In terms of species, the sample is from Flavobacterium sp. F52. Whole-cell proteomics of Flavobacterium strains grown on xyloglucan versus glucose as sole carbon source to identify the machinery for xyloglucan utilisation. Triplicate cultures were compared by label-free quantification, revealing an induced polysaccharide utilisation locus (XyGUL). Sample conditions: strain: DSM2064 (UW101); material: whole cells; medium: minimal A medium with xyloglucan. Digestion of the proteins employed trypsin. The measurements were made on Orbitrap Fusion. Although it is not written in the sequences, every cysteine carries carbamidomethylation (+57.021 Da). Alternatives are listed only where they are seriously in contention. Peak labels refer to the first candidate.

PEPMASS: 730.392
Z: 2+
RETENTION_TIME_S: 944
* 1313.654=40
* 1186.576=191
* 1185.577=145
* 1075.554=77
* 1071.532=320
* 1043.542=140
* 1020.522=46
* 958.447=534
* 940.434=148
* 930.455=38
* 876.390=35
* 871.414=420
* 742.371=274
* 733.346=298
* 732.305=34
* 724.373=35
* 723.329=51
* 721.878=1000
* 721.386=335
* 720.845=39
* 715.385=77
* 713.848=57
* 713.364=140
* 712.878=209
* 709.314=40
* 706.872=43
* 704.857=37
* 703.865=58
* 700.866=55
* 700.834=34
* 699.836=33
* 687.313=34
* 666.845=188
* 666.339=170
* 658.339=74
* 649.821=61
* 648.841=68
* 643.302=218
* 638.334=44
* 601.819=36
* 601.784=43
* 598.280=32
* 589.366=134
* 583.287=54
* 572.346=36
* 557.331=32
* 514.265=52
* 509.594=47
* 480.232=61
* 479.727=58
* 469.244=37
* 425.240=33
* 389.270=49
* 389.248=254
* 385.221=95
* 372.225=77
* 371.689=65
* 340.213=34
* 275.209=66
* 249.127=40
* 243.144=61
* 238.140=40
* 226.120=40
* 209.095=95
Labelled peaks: {"y2+": 275.209, "y3+": 389.248, "y5+": 589.366, "y9+": 1075.554, "b3+": 385.221, "b4+": 514.265, "b5+": 643.302, "b6+": 742.371, "b6++": 371.689, "b7+": 871.414, "b8+": 958.447, "b8++": 479.727, "b9+": 1071.532, "b10+": 1185.577, "b11+": 1313.654, "y3-NH3+": 372.225, "y5-NH3+": 572.346, "b6-H2O+": 724.373, "b8-H2O+": 940.434, "a8+": 930.455, "a9+": 1043.542, "precursor-H2O++": 721.386, "precursor-NH3++": 721.878, "int NK": 243.144, "b8++ M+1": 480.232, "b10+ M+1": 1186.576}
Proposed peptides:
1) RIDEEVESINKK (0.99)
PTMs: none; Chemical formula: C61H106N18O23; Theoretical neutral mass: 1458.7678 Da; Share of listed intensity explained: 66%; Bonds covered: 9 of 11; Precursor neutral mass: 1458.769 Da; Order not fixed by the main ion series: R1-D3